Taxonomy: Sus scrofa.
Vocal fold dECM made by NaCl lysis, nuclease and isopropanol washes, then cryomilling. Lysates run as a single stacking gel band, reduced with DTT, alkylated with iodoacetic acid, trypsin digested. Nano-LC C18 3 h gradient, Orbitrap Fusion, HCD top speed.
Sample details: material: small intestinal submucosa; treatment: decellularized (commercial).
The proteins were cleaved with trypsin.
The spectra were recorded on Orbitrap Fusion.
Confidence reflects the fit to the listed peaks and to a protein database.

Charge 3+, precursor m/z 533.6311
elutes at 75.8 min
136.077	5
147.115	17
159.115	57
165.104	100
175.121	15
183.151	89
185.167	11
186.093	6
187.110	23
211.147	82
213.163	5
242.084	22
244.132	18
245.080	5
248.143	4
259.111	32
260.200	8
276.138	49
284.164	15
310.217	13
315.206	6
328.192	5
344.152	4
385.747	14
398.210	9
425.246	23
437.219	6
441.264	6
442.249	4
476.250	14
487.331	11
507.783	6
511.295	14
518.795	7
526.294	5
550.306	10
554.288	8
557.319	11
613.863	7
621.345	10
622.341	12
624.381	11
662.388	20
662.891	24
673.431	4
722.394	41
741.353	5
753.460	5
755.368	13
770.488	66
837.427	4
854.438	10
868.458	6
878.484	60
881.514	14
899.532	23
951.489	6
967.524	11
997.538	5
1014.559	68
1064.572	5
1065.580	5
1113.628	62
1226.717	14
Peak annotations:
y1 147.115
y2 260.200
y4 487.331
y5 673.431
y6 770.488
y6 2+ 385.747
y7 899.532
y8 1014.559
y8 2+ 507.783
y9 1113.628
y9 2+ 557.319
y10 1226.717
y10 2+ 613.863
y11 2+ 662.388
b2 276.138
y6-NH3 753.460
y7-H2O 881.514
y7-H2O 2+ 441.264
y8-NH3 997.538
b2-NH3 259.111
a2 248.143
internal PLV 310.217
internal LVD 328.192
internal VDE 344.152
internal PK(+58.01)N 398.210
internal PLVD 425.246
internal PK(+58.01)NL 511.295
internal PLVDE 554.288
internal PK(+58.01)NLI 624.381
y11 2+ isotope 662.891
Candidates, best first:
1. FQPLVDEPK(+58.01)NLIK (75%)
2. something else (25%)